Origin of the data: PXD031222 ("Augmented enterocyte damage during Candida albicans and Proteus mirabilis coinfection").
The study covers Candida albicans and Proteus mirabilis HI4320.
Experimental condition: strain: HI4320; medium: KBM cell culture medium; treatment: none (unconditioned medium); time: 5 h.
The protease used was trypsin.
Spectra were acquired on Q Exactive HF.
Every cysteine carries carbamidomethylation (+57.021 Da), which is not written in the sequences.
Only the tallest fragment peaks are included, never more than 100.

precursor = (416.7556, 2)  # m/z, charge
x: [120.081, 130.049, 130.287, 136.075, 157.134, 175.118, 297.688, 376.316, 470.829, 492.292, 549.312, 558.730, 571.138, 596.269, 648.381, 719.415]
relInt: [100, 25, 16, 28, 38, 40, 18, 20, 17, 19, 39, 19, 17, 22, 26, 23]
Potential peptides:
1. LAVFNLR: 0.98
Modified residues: none | Chemical formula: C39H65N11O9 | Calculated monoisotopic mass: 831.4967 Da | Precursor error: -0.0 ppm | Bond coverage: 4 of 6 | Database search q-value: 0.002 | Protein match: Ribonucleoside-diphosphate reductase (nrdA, B4EZ31) | Taxon: Proteus mirabilis | Residues whose order the peaks leave open: F4-L6
Peaks accounted for:
175.12 → y1
549.31 → y4
648.38 → y5
719.42 → y6
157.13 → a2
120.08 → Imm-F